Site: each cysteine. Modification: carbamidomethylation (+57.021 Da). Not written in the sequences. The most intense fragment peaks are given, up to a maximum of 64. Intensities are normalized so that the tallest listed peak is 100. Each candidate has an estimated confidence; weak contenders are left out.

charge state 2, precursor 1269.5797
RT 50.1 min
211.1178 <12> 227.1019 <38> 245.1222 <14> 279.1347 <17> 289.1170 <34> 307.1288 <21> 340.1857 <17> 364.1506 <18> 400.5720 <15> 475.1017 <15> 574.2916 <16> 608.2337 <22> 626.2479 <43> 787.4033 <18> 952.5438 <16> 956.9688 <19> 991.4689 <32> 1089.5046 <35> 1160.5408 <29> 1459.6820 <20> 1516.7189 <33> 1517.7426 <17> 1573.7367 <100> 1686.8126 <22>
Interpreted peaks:
| m/z | ion |
|---|---|
| 1573.74 | y16 |
| 626.25 | b5 |
| 227.10 | int. PE |
| 1089.50 | y10 |
| 289.12 | b2-H2O |
| 1516.72 | y15 |
| 1160.54 | y11 |
| 1686.81 | y17 |
| 608.23 | b5-H2O |
| 307.13 | b2 |
| 1459.68 | y14 |
| 956.97 | y19++ |
| 364.15 | b3 |
| 787.40 | y7 |
| 340.19 | int. PEI |
| 279.13 | a2 |
| 574.29 | y5 |
Proposed sequence: [Acetyl]-YTGFDPEIGGPTTAGMNNVQGVDR
ID confidence: 0.40
Could also be: none

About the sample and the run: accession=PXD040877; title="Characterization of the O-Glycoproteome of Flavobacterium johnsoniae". Taxonomy: Flavobacterium johnsoniae UW101. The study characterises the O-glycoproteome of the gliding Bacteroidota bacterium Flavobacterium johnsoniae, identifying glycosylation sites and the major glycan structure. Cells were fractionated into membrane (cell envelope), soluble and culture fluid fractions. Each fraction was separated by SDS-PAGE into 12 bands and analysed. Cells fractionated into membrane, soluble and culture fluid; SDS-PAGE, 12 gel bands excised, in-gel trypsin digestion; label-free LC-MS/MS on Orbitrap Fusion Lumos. Experimental condition: strain: UW101; extract: SDS-PAGE gel bands, trypsin digest. The proteins were cleaved with trypsin. The instrument was Orbitrap Fusion Lumos.